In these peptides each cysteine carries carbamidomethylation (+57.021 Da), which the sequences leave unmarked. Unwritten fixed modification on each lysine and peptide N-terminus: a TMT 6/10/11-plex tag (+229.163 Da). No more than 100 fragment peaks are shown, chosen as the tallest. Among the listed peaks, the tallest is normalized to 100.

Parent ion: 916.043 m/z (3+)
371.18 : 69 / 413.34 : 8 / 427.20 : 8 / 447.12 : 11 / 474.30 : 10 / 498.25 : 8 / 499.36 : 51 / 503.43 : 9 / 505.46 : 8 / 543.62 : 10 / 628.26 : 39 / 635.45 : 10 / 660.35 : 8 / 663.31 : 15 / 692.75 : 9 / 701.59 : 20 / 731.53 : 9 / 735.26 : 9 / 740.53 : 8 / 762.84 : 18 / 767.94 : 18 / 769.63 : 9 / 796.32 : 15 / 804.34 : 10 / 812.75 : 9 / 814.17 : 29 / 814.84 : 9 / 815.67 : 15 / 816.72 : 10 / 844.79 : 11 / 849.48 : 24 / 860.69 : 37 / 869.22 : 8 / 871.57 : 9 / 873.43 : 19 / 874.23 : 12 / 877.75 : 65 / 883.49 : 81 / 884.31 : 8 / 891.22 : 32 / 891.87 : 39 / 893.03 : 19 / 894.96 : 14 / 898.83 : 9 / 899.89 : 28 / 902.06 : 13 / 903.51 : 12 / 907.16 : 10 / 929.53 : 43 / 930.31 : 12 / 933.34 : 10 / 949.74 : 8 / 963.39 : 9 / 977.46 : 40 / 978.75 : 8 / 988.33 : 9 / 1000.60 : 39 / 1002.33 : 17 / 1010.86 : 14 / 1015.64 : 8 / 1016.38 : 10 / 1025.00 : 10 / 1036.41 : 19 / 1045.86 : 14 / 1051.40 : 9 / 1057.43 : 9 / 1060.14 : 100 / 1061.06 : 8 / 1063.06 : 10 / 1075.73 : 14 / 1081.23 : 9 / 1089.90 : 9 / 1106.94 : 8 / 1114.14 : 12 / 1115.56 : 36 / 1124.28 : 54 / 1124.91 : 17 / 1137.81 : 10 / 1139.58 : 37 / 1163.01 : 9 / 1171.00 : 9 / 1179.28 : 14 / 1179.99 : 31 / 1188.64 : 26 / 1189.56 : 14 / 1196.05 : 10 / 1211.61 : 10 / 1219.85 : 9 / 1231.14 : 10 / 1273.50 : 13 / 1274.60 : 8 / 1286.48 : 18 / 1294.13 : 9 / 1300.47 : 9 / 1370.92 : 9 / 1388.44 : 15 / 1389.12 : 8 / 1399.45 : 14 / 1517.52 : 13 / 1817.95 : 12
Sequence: SADCSVQT[Phospho]DDEDNADWEQPVR
Posterior probability: 65%
Other candidates: SADCS[Phospho]VQTDDEDNADWEQPVR [35%]
Too few site-determining ions to place the modification firmly.
Ions assigned under the best match: 1060.14 (b16++), 883.49 (precursor-H3PO4+++), 371.18 (y3+), 1124.28 (b17++), 499.36 (y4+), 929.53 (y7+), 977.46 (b7+), 628.26 (y5+), 1000.60 (y8+), 860.69 (b14-H3PO4++), 1139.58 (b18-H3PO4++), 1115.56 (b17-H2O++), 1179.99 (y19++), 1188.64 (b18++), 849.48 (b6+), 1286.48 (b20++), 767.94 (b12-H3PO4++), 663.31 (b4+), 1388.44 (b10+), 1010.86 (b16-H3PO4++), 1075.73 (b17-H3PO4++), 1517.52 (b11+), 1273.50 (b9+), 503.43 (b3+), 1274.60 (b9+ isotope)

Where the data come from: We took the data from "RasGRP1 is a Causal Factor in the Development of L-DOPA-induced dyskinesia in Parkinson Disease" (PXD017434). Taxon: Mus musculus. Sample details: material: striatum; treatment: L-DOPA; extract: phosphopeptide enrichment (Fe-NTA). Protease for the digest: trypsin. Instrument: Orbitrap Fusion; fragmentation: CID. The fragment scans are low resolution (about ±0.5 m/z).